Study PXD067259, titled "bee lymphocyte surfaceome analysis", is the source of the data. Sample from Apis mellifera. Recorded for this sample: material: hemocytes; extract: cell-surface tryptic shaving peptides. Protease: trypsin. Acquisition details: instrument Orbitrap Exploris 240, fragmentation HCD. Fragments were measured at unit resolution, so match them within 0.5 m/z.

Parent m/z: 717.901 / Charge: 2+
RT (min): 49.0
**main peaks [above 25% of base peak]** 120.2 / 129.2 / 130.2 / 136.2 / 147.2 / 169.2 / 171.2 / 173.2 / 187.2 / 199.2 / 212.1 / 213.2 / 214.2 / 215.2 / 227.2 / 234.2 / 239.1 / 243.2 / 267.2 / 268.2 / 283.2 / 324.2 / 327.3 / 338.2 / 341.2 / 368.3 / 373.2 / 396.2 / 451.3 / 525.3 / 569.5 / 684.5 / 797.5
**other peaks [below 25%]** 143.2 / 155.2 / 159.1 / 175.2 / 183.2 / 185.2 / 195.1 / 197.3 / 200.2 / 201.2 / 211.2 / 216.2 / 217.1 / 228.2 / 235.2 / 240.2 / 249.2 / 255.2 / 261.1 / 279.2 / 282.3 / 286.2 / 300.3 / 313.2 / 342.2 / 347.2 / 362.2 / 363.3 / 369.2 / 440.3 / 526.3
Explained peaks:
147.2,y1
234.2,y2
347.2,y3
684.5,y6
797.5,y7
169.2,b2
283.2,b4
396.2,b5
525.3,b6
129.2,y1-H2O
255.2,a4
368.3,a5
Sequence: (-17.03)-QGGGIELISHIISK
Estimated confidence: 99%
Other candidates: nothing close
Calculated monoisotopic mass: 1433.7878 Da | Explained intensity: 25% | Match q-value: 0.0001